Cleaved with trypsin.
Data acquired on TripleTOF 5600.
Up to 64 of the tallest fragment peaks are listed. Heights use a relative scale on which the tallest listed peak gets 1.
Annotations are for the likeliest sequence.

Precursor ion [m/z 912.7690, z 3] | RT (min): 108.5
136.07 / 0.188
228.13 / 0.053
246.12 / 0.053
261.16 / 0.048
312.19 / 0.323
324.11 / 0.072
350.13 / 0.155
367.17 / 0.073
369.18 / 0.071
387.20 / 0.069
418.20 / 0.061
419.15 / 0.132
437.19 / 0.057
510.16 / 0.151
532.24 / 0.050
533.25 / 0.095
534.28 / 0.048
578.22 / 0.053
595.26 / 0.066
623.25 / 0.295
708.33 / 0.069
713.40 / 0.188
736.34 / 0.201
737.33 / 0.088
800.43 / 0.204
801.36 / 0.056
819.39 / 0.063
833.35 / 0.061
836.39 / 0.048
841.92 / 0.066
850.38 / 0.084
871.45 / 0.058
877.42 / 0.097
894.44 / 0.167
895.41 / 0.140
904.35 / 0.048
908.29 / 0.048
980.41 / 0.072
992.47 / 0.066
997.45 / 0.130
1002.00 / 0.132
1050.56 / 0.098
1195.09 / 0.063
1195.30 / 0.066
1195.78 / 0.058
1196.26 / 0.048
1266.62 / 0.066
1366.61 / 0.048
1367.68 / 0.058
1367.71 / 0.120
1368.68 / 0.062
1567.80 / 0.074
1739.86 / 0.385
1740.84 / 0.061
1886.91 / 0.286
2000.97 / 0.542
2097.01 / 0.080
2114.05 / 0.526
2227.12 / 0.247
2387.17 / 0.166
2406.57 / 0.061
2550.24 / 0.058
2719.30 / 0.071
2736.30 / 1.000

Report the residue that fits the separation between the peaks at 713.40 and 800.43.
Gap: 87.03 | Match: serine (S) | Residue mass: 87.03

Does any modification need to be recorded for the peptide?
Yes, this peptide carries carbamidomethylation on C4.

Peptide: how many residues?
Number of residues: 25.

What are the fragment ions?
imm. Y at 136.07; y2 at 261.16; b3 at 350.13; b4 at 510.16; a5 at 595.26; b5 at 623.25; y7 at 713.40; b6 at 736.34; y8 at 800.43; b7-NH3 at 833.35; y16²⁺ at 841.92; b7 at 850.38; b8-NH3 at 980.41; y19-NH3²⁺ at 992.47; b8 at 997.45; y10 at 1050.56; y23-H2O²⁺ at 1266.62; y13 at 1367.68; y13 isotope at 1368.68; y15 at 1567.80; y17 at 1739.86; y18 at 1886.91; y19 at 2000.97; y20-NH3 at 2097.01; y20 at 2114.05; y21 at 2227.12; y22 at 2387.17; y23 at 2550.24; p at 2736.30

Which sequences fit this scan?
DAYC[Carbamidomethyl]LLNFGDSITTDHISPAGNINK [0.99]

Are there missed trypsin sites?
It has none.

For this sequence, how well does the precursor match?
Compared with the calculated m/z (912.7693), the error amounts to -0.3 ppm.

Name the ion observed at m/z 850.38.
m/z 850.38 is labelled b7, which refers to the first 7 residues (DAYCLLN), charge 1+.

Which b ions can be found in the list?
b3, b4, b5, b6, b7 and b8.